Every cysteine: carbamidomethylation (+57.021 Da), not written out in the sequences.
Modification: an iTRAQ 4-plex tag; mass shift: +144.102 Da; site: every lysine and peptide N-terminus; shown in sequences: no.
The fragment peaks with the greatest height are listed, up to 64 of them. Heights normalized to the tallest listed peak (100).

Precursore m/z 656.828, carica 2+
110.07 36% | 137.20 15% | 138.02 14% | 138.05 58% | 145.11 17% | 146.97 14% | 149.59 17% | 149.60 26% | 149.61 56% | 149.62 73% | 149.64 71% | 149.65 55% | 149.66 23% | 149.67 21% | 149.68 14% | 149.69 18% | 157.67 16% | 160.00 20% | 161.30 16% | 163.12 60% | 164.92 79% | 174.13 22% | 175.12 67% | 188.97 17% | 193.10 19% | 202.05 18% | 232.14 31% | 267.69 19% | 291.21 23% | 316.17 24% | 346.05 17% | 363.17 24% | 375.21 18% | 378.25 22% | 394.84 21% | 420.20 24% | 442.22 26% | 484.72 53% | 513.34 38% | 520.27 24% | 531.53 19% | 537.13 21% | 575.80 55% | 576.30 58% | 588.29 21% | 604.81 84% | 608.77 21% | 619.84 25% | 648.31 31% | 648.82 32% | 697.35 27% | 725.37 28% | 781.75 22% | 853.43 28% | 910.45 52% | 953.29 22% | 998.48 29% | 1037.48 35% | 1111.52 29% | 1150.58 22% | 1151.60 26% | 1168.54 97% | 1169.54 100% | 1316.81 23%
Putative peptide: GNSGAGHNEIGR
Reliability: 0.99
Mods: only the fixed ones
Chemical formula: C49[13C]3H85N20[15N]O19
Calculated mass: 1311.6402 Da
Matched intensity: 26%
Bond coverage: 10 of 11
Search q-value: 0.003
Source protein: Cell adhesion molecule CEACAM10 (Ceacam10, Q61400)
Location: 70-81
Protein's organism: Mus musculus
Precursor neutral mass: 1311.641 Da
Residues the ladder does not order: A5-G6
Identified fragments: [(175.12, "y1"), (232.14, "y2"), (725.37, "y6"), (853.43, "y8"), (910.45, "y9"), (1111.52, "y11"), (316.17, "b2"), (588.29, "b6"), (363.17, "b7 2+"), (420.20, "b8 2+"), (484.72, "b9 2+"), (442.22, "b4-H2O"), (174.13, "a1"), (375.21, "a3"), (648.31, "p-NH3 2+"), (110.07, "imm(H)"), (145.11, "intact tag"), (648.82, "p-NH3 2+ M+1")]

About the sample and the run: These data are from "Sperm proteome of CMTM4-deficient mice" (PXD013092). The specimen is from Mus musculus. The proteins underwent trypsin digestion. The instrument used was Q Exactive.